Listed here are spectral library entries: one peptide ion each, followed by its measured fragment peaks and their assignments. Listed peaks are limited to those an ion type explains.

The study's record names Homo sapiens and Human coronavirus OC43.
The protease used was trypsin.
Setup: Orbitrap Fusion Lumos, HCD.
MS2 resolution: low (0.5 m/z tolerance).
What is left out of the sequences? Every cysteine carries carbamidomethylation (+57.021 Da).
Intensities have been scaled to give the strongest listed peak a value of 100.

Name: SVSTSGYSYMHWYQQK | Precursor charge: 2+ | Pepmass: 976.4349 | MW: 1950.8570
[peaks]
187.15; 87 [b2]
256.13; 25 [b3-H2O]
257.17; 36 [y2-H2O]
258.19; 62 [y2-NH3]
274.20; 29 [b3]
275.19; 37 [y2]
357.26; 26 [b4-H2O]
385.24; 31 [y3-H2O]
386.21; 40 [y3-NH3]
403.21; 26 [y3]
444.16; 14 [b5-H2O]
519.16; 17 [b6]
566.23; 68 [y4]
635.88; 20 [y9 2+]
664.21; 15 [b7-H2O]
745.98; 37 [y11 2+]
752.28; 100 [y5]
753.38; 15 [y5 isotope]
789.47; 51 [y12 2+]
839.97; 51 [y13 2+]
883.51; 98 [y14 2+]
889.38; 90 [y6]
890.42; 19 [y6 isotope]
1020.49; 52 [y7]
1172.49; 18 [a11]
1183.46; 49 [y8]
1184.48; 19 [y8 isotope]
1200.45; 40 [b11]
1201.45; 15 [b11 isotope]
1270.57; 97 [y9]
1271.68; 42 [y9 isotope]
1386.52; 19 [b12]
1387.62; 14 [b12 isotope]
1433.66; 32 [y10]
1434.74; 21 [y10 isotope]
1490.74; 71 [y11]
1491.71; 45 [y11 isotope]
1549.72; 26 [b13]
1577.75; 63 [y12]
1578.72; 32 [y12 isotope]
1677.70; 24 [b14]
1678.78; 43 [y13]
1765.78; 50 [y14]
1766.89; 26 [y14 isotope]
Est. probability: 0.99